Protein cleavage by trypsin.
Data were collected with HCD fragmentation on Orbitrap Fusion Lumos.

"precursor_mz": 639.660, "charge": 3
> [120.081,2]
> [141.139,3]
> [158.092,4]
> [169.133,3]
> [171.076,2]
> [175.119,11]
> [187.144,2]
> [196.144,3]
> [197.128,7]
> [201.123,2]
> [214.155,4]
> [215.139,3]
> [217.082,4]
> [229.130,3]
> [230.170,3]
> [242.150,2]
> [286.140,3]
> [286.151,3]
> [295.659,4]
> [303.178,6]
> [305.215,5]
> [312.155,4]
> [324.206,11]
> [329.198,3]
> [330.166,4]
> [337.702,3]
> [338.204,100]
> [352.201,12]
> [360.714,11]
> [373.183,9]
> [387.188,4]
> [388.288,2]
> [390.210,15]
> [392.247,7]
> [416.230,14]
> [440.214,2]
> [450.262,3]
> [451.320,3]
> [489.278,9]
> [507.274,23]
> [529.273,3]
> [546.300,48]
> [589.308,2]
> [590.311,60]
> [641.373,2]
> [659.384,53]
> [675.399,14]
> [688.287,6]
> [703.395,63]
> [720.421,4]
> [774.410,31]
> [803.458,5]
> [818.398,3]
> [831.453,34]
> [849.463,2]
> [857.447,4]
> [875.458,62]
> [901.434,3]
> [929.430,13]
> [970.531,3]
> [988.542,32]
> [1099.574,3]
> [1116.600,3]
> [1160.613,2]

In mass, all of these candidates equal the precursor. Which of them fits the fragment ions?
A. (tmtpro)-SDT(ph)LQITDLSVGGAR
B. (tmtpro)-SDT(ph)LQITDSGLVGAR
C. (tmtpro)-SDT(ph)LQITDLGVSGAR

C
Matched ions (b and y): 12 for A, 11 for B and 14 for C.

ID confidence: very high
Fragment annotation: {"175.119": "y1", "303.178": "y3", "390.210": "y4", "489.278": "y5", "546.300": "y6", "659.384": "y7", "774.410": "y8", "875.458": "y9", "988.542": "y10", "1116.600": "y11", "392.247": "b1", "507.274": "b2", "688.287": "b3", "929.430": "b5", "158.092": "y1-17", "229.130": "y2-17", "286.151": "y3-17", "373.183": "y4-17", "529.273": "y6-17", "641.373": "y7-18", "857.447": "y9-18", "970.531": "y10-18", "1099.574": "y11-17", "590.311": "b3-98", "703.395": "b4-98", "831.453": "b5-98", "1160.613": "b8-98", "901.434": "a5", "187.144": "internal IT-28", "197.128": "internal IT-18", "214.155": "internal LQ-28", "215.139": "internal IT", "217.082": "internal TD", "242.150": "internal LQ", "286.140": "internal DLG", "312.155": "internal ITD-18", "330.166": "internal ITD", "387.188": "internal TDLG", "305.215": "tag ion"}